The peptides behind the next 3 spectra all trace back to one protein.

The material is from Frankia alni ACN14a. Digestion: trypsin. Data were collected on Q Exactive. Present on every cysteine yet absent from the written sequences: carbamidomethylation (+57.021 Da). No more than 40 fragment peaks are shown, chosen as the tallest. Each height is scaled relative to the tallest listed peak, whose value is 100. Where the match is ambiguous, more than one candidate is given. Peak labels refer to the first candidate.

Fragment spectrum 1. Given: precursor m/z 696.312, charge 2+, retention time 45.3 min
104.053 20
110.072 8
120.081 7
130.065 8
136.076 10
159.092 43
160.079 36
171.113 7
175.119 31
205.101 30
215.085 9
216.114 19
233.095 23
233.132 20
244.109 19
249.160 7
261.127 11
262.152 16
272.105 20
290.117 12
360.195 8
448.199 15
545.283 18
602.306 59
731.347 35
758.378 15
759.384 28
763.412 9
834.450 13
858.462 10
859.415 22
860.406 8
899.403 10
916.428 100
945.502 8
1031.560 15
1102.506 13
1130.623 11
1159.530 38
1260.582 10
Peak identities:
| m/z | ion |
|---|---|
| 175.119 | y1 |
| 262.152 | y2 |
| 545.283 | y4 |
| 602.306 | y5 |
| 731.347 | y6 |
| 859.415 | y7 |
| 916.428 | y8 |
| 1102.506 | y9 |
| 1159.530 | y10 |
| 1260.582 | y11 |
| 233.095 | b2 |
| 290.117 | b3 |
| 899.403 | y8-NH3 |
| 215.085 | b2-H2O |
| 272.105 | b3-H2O |
| 205.101 | a2 |
| 216.114 | internal GW-CO |
| 244.109 | internal GW |
| 104.053 | imm(M) |
| 159.092 | imm(W) |
Possible peptides:
1) MTGWGQEGPWSR: 0.99

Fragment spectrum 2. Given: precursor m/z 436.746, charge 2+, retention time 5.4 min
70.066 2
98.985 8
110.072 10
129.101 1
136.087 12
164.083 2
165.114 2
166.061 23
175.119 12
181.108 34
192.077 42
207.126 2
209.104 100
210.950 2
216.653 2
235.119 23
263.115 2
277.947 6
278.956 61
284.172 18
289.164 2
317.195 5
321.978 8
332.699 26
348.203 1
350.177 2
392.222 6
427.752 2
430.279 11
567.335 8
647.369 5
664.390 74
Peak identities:
| m/z | ion |
|---|---|
| 175.119 | y1 |
| 317.195 | y3 |
| 430.279 | y4 |
| 567.335 | y5 |
| 284.172 | y5(2+) |
| 664.390 | y6 |
| 332.699 | y6(2+) |
| 209.104 | b2 |
| 647.369 | y6-NH3 |
| 181.108 | a2 |
| 207.126 | internal HP-CO |
| 235.119 | internal HP |
| 348.203 | internal PHL |
| 70.066 | imm(P) |
| 110.072 | imm(H) |
Possible peptides:
1) AHPHLAAR: 0.99

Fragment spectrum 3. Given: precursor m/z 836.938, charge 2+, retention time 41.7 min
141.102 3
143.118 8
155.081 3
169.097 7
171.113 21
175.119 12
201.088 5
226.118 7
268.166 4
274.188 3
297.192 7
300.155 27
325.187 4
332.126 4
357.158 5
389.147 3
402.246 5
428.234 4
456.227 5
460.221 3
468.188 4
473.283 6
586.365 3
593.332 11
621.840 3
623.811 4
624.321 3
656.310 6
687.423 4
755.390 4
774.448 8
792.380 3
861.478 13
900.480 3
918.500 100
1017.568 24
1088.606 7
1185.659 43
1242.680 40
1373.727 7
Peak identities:
| m/z | ion |
|---|---|
| 175.119 | y1 |
| 274.188 | y2 |
| 402.246 | y3 |
| 473.283 | y4 |
| 586.365 | y5 |
| 774.448 | y7 |
| 861.478 | y8 |
| 918.500 | y9 |
| 1017.568 | y10 |
| 1088.606 | y11 |
| 1185.659 | y12 |
| 593.332 | y12(2+) |
| 1242.680 | y13 |
| 621.840 | y13(2+) |
| 1373.727 | y14 |
| 171.113 | b2 |
| 300.155 | b3 |
| 656.310 | b7 |
| 143.118 | a2 |
| 141.102 | internal PA-CO |
| 155.081 | internal GP |
| 169.097 | internal PA |
| 201.088 | internal AE |
| 226.118 | internal GPA |
| 268.166 | internal PAV |
| 325.187 | internal GPAV |
| 332.126 | internal AEM |
| 357.158 | internal MGPA |
| 389.147 | internal AEMG |
Possible peptides:
1) VAEMGPAVGSSTLAQVR: 0.99

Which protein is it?
Fatty acid-CoA racemase (FRAAL4768, Q0RGH8).

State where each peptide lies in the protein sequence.
MTGWGQEGPWSR (98-109), AHPHLAAR (295-302), VAEMGPAVGSSTLAQVR (327-343).

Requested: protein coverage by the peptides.
Sequence coverage is 11% (37 of 352 residues).